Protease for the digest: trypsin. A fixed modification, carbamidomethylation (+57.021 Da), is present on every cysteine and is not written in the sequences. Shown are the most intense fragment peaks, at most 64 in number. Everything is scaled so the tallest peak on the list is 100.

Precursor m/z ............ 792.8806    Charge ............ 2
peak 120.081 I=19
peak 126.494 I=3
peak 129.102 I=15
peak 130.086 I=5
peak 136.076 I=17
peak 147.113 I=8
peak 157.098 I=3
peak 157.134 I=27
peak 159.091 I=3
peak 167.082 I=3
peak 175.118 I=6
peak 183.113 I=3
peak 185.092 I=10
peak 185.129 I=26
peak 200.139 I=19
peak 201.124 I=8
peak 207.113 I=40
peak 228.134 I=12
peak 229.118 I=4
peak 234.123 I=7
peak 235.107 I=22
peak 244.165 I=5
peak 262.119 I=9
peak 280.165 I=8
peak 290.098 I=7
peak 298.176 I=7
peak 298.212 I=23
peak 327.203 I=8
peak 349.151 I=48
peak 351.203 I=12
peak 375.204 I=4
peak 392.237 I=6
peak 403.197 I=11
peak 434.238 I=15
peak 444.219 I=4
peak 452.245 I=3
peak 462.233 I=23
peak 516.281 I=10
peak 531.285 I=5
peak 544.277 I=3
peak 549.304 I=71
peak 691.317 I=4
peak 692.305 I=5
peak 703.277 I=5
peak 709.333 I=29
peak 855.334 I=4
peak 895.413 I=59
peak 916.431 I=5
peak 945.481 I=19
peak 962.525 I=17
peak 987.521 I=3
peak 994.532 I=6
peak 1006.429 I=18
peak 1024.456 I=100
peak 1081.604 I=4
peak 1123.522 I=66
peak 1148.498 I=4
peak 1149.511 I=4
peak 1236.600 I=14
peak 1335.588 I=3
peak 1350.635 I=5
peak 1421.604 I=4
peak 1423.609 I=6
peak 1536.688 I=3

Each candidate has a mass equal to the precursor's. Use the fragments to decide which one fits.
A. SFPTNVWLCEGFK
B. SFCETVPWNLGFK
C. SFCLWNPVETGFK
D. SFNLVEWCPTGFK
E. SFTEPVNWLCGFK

Candidate D, SFNLVEWCPTGFK. Series b and y, matched ions: 5 for A, 5 for B, 5 for C, 13 for D and 4 for E.

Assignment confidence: 0.99
Fragment ions: 147.113 (y1 +K), 351.203 (y3 +GF), 452.245 (y4 +T), 549.304 (y5 +P), 709.333 (y6 +C), 895.413 (y7 +W), 1024.456 (y8 +E), 1123.522 (y9 +V), 1236.600 (y10 +L), 1350.635 (y11 +N), 235.107 (b2 +SF), 349.151 (b3 +N), 462.233 (b4 +L), 129.102 (y1-18), 130.086 (y1-17), 434.238 (y4-18), 531.285 (y5-18), 691.317 (y6-18), 692.305 (y6-17), 444.219 (b4-18), 544.277 (b5-17), 1421.604 (b12-17), 207.113 (a2), 200.139 (int. NL-28), 201.124 (int. VE-28), 228.134 (int. NL), 229.118 (int. VE), 234.123 (int. FN-28), 262.119 (int. FN), 327.203 (int. NLV), 375.204 (int. FNL), 403.197 (int. PTGF), 120.081 (imm. F), 159.091 (imm. W)